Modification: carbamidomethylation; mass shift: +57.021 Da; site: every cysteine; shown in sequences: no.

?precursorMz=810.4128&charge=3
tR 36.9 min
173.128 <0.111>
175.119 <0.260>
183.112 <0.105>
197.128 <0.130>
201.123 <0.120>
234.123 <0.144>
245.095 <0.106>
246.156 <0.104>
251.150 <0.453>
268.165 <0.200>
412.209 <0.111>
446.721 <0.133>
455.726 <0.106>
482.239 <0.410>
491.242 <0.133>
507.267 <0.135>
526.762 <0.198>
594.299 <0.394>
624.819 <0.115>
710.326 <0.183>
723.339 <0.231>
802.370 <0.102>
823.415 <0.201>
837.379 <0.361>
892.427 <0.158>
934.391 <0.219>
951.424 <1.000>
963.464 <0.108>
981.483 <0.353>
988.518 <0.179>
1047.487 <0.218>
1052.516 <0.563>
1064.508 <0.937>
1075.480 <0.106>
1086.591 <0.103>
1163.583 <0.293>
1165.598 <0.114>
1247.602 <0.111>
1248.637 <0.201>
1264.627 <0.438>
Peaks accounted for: internal LS-CO (173.128); y1+ (175.119); internal LS-H2O (183.112); internal LS (201.123); internal PM[+15.9949] (245.095); y2+ (246.156); b2+ (251.150); b7++ (412.209); b8-H2O++ (446.721); b8++ (455.726); b9-H2O++ (482.239); b9++ (491.242); y4+ (507.267); b10++ (526.762); y5+ (594.299); b12-H2O++ (624.819); b6+ (710.326); y6+ (723.339); b7+ (823.415); y7+ (837.379); b8-H2O+ (892.427); y8-NH3+ (934.391); y8+ (951.424); b9-H2O+ (963.464); b9+ (981.483); b10-CH4SO+ (988.518); y9-NH3+ (1047.487); b10+ (1052.516); y9+ (1064.508); y10+ (1163.583); b11+ (1165.598); y11-NH3+ (1247.602); b12-H2O+ (1248.637); y11+ (1264.627)
Best match: LHPM[+15.9949]SQLSAAITVLNNESNFAR
Conf.: 0.99
Mods: oxidation on M4 | Cleavages seen: 16 of 21 | Protein match: Citrate synthase (Csl, Q80X68) | Residues: 162-183 | Observed mass: 2428.217 Da | Order taken from the database: L1-H2, P3-Q6, N19-F20

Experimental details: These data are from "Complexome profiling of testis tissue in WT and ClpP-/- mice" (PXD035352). Source species: Mus musculus. Sample conditions: run type: fraction series; material: testis mitochondria; genotype: ClpP knockout; extract: digitonin-solubilised mitochondrial complexes, blue native gel slice. Protein digestion was performed with trypsin. Which instrument and fragmentation? Q Exactive and HCD.